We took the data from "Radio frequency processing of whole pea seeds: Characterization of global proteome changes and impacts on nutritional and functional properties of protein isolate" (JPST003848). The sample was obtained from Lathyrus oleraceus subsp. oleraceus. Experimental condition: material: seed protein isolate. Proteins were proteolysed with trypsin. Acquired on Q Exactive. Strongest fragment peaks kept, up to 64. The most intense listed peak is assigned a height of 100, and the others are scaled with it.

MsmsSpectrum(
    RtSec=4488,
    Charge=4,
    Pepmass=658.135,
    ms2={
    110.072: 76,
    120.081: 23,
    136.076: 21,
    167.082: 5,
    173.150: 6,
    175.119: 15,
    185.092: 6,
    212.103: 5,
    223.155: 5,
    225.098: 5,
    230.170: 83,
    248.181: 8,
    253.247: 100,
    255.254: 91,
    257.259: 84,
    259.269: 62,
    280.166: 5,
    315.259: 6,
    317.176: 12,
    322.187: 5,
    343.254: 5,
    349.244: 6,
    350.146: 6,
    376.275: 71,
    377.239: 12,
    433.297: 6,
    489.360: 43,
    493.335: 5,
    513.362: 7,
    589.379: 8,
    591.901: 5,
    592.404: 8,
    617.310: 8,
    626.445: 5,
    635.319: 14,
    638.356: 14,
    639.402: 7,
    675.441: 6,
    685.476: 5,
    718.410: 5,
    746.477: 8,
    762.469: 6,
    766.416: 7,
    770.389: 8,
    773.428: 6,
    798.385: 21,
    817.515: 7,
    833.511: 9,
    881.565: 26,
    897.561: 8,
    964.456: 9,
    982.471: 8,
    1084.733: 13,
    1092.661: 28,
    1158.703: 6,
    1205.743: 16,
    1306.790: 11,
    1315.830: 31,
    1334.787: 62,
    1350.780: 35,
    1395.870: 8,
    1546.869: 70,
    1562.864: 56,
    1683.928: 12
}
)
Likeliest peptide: [+229.1629]-FFK[+229.1629]PNLEPDH[+15.9949]LAAWLK[+229.1629] [outside chance, 35%] / [+229.1629]-FFK[+229.1629]PNLEP[+15.9949]DHLAAWLK[+229.1629] [outside chance, 25%]
Neutral mass: 2628.511 Da
Peak identities, taking the likeliest candidate:
whole tag	230.170
imm H	110.072
y1+	376.275
b9+	1546.869
b7+	1334.787
y2+	489.360
b5+	1092.661
b3+	881.565
imm F	120.081
b6+	1205.743
b1+	377.239
a7+	1306.790
y4+	746.477
y5+	817.515
y3+	675.441
a1+	349.244